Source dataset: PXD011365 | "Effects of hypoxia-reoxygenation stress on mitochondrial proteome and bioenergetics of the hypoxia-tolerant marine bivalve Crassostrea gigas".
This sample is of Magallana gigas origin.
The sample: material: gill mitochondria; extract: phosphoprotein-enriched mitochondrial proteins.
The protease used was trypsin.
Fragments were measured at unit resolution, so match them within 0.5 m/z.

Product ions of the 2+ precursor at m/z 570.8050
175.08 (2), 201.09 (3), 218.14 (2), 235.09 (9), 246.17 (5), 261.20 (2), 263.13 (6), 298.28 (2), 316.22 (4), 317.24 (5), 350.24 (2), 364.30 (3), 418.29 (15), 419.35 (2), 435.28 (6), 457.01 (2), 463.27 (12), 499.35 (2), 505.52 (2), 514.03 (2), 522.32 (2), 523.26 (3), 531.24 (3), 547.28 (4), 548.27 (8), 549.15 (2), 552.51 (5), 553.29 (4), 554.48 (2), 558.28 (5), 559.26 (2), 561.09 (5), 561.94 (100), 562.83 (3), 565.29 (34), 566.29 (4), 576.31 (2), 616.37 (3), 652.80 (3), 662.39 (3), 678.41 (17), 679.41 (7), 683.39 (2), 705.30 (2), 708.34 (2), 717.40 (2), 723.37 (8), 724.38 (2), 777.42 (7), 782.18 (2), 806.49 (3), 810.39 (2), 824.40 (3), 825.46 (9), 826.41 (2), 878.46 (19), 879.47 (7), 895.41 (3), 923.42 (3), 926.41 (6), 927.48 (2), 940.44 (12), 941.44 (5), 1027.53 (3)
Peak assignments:
175.08,y_1 +R
246.17,y_2 +A
317.24,y_3 +A
418.29,y_4 +T
565.29,y_5 +F
678.41,y_6 +L
825.46,y_7 +F
940.44,y_8 +D
1027.53,y_9 +S
201.09,b_2 +LS
316.22,b_3 +D
463.27,b_4 +F
576.31,b_5 +L
723.37,b_6 +F
824.40,b_7 +T
895.41,b_8 +A
547.28,y_5-H2O
548.27,y_5-NH3
923.42,y_8-NH3
558.28,b_5-H2O
705.30,b_6-H2O
806.49,b_7-H2O
878.46,b_8-NH3
435.28,a_4
561.94,precursor-H2O 2+
419.35,y_4 M+1
549.15,y_5-NH3 M+1
566.29,y_5 M+1
679.41,y_6 M+1
724.38,b_6 M+1
826.41,y_7 M+1
879.47,b_8-NH3 M+1
941.44,y_8 M+1
What it could be:
1) LSDFLFTAAR, probability 99%
Formula: C53H81N13O15 | Theoretical neutral mass: 1139.5975 Da | Mass error: -1.8 ppm | Explained intensity: 77% | Backbone bonds with an ion: 9 of 9 | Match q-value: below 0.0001 | From protein: Corrinoid adenosyltransferase MMAB (A0A8W8K0X1) | Taxon: Magallana gigas | Observed mass: 1139.595 Da